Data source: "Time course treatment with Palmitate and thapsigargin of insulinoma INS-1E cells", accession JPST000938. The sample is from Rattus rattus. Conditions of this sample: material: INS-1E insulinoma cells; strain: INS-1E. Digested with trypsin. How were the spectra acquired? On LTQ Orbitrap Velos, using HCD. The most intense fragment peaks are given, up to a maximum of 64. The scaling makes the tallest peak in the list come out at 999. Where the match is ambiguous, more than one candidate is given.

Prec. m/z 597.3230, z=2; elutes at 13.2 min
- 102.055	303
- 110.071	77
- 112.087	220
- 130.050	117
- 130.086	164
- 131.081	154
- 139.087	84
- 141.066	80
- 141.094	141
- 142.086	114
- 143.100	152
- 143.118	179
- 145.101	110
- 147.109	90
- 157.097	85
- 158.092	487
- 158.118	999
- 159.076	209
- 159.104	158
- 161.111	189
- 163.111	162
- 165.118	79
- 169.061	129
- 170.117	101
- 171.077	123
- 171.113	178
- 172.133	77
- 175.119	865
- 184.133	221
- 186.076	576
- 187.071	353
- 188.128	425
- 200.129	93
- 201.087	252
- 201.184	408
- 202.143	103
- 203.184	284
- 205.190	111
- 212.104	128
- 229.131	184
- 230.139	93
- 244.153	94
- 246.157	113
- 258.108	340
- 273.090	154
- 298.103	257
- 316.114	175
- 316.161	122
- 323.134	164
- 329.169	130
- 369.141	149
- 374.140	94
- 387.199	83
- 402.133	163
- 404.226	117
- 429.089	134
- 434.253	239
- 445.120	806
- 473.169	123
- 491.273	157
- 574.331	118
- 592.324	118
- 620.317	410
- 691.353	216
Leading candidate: (itraq8)-EGEAVASAR
Assignment confidence: 0.99
Formula: C42[13C]7H84N15[15N]O18 | Precursor error: -3.4 ppm | Cleavages seen: 7 of 8 | Precursor neutral mass: 1192.631 Da | Order not fixed by the main ion series: A6-S7
Assigned peaks:
- imm E, 102.055
- imm R-17, 112.087
- y1-17, 158.092
- y1, 175.119
- y2-17, 229.131
- y2, 246.157
- internal GEA, 258.108
- y3-17, 316.161
- y4-17, 387.199
- y4, 404.226
- b1, 434.253
- b2, 491.273
- y6, 574.331
- a3, 592.324
- b3, 620.317
- b4, 691.353